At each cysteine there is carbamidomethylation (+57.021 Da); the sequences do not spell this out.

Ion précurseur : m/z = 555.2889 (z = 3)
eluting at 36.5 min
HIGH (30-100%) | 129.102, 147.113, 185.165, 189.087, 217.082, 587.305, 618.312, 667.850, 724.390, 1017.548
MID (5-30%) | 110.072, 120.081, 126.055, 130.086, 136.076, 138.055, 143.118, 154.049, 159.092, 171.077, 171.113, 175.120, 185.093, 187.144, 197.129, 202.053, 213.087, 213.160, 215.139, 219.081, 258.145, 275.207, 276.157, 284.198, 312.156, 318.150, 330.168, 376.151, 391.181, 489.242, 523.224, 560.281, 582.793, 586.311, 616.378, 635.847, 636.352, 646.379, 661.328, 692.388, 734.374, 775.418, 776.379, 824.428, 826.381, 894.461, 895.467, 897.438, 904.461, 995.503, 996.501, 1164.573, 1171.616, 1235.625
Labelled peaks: y1-18 = 129.102; y1-17 = 130.086; internal VA-28 = 143.118; y1 = 147.113; internal VA = 171.113; internal LV-28 = 185.165; a2 = 189.087; internal LV = 213.160; b2 = 217.082; internal AM[Oxidation] = 219.081; y2 = 275.207; internal LVA = 284.198; b3-18 = 312.156; internal VAM[Oxidation] = 318.150; b3 = 330.168; y9^2 = 582.793; y10-64^2 = 586.311; y10^2 = 618.312; y11-64^2 = 635.847; y11-64^2 isotope = 636.352; y5 = 646.379; y11^2 = 667.850; y12-64^2 = 692.388; y12^2 = 724.390; y6 = 775.418; y7 = 904.461; y8 = 1017.548; y9 = 1164.573; y10-64 = 1171.616; y10 = 1235.625
Call: SELVAM[Oxidation]LEEEELKK
Confidence in the match: 99%
Modifications: oxidation on M6; Matched intensity: 64%; Bonds covered: 10 of 13; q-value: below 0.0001; Protein: ADP-ribosylation factor-like protein 1 (arl1, A0A2U9B1S5); Species: Scophthalmus maximus; Measured neutral mass: 1662.845 Da

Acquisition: Organism of origin: Scophthalmus maximus. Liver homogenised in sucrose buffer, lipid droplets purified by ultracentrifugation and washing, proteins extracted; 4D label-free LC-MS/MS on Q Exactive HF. The sample: material: liver lipid droplets; time: 48 hours post-injection; treatment: PBS injection (control). The peptides result from digestion with trypsin. Instrument: Q Exactive HF; fragmentation: HCD.